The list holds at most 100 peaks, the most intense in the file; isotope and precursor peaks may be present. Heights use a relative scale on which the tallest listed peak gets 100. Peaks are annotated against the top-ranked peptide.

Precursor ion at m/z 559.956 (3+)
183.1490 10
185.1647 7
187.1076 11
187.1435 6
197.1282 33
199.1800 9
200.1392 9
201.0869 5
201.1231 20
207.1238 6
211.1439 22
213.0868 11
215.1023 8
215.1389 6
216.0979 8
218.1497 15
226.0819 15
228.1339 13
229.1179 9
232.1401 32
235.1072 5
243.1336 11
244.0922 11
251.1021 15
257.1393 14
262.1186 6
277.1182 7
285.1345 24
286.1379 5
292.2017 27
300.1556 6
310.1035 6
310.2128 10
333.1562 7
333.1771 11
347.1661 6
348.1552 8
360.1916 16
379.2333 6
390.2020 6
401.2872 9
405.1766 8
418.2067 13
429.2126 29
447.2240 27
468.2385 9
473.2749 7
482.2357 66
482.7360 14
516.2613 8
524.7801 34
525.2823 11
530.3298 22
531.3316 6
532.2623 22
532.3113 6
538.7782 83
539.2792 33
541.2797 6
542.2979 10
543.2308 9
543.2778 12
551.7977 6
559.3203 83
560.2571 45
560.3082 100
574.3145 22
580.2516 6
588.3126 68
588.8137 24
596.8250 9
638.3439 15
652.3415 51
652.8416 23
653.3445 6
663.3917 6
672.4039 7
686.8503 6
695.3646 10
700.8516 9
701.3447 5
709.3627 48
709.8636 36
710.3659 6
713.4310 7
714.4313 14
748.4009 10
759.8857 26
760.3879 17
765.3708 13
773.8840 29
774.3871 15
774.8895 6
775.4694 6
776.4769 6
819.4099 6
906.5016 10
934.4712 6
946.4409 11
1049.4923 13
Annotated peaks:
m/z 418.21: b6^2
m/z 482.24: b7^2
m/z 538.78: b8^2
m/z 588.31: b9^2
m/z 652.34: b10^2
m/z 709.36: b11^2
m/z 773.88: b12^2
m/z 243.13: y2-H2O
m/z 946.44: b7-NH3
m/z 700.85: b11-NH3^2
m/z 765.37: b12-NH3^2
m/z 482.74: b7^2 iso1
m/z 539.28: b8^2 iso1
m/z 588.81: b9^2 iso1
m/z 652.84: b10^2 iso1
m/z 653.34: b10^2 iso2
m/z 709.86: b11^2 iso1
m/z 710.37: b11^2 iso2
m/z 774.39: b12^2 iso1
m/z 774.89: b12^2 iso2
Best candidate: RRETYEQLVQNEL [99%]
Formula: C71H116N22O25
Theoretical neutral mass: 1676.8482 Da
Share of listed intensity explained: 33%
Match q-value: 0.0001
From protein: Diaminopimelate decarboxylase (lysA, Q8KCP2)
Residues the ladder does not order: R1-E6

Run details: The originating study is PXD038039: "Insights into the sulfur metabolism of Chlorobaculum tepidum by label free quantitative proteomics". The sample was obtained from Chlorobaculum tepidum TLS. Sample conditions: material: whole cell lysate; time: 20 hours post incubation. Digestion was done with trypsin. Fragmentation mode: HCD.